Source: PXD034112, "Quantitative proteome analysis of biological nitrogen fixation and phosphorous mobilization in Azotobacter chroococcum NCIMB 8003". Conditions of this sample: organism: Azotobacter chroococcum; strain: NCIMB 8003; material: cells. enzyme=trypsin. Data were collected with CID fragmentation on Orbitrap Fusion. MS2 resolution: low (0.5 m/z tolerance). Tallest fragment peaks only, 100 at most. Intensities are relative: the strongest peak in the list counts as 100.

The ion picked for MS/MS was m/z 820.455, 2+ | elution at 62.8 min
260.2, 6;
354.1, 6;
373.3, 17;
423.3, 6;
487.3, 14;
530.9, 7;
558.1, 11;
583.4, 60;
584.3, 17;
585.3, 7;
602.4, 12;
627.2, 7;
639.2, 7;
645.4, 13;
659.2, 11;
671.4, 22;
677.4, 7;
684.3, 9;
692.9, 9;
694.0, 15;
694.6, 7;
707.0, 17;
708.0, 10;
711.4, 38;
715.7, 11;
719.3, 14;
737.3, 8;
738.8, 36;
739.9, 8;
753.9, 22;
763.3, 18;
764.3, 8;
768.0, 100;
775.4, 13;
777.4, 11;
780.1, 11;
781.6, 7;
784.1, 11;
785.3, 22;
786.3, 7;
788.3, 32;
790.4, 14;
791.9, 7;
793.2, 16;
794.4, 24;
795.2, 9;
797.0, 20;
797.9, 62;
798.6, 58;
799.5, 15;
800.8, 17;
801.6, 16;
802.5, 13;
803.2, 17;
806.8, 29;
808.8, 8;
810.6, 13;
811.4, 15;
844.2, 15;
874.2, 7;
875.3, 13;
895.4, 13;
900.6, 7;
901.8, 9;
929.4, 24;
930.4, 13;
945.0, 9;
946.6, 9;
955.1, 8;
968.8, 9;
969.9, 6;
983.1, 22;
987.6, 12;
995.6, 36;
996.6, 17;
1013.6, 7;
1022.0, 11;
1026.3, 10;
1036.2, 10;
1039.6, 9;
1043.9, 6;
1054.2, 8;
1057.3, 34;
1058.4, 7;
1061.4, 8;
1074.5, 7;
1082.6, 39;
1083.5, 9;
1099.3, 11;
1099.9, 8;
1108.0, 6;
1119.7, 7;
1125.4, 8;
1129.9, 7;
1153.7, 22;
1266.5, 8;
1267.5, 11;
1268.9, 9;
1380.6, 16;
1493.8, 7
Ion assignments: 260.2 [y2]; 373.3 [y3]; 583.4 [y5]; 711.4 [y6]; 810.6 [y7]; 995.6 [y9]; 1082.6 [y10]; 1153.7 [y11]; 791.9 [y15++]; 487.3 [b5]; 558.1 [b6]; 645.4 [b7]; 929.4 [b10]; 1057.3 [b11]; 1267.5 [b13]; 1380.6 [b14]; 1493.8 [b15]; 627.2 [b7-H2O]; 684.3 [b8-H2O]; 811.4 [precursor-H2O++]; 584.3 [y5 iso1]; 930.4 [b10 iso1]; 996.6 [y9 iso1]; 1058.4 [b11 iso1]; 1083.5 [y10 iso1]
Call: GGDWAASGQVQPILLK (confidence 99%)
Mods: none
Formula: C74H118N20O22
Calculated mass: 1638.8730 Da
Cleavages seen: 10 of 15
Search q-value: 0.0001
Neutral mass: 1638.895 Da
Order not fixed by the main ion series: G2-A5, G8-Q9, P12-I13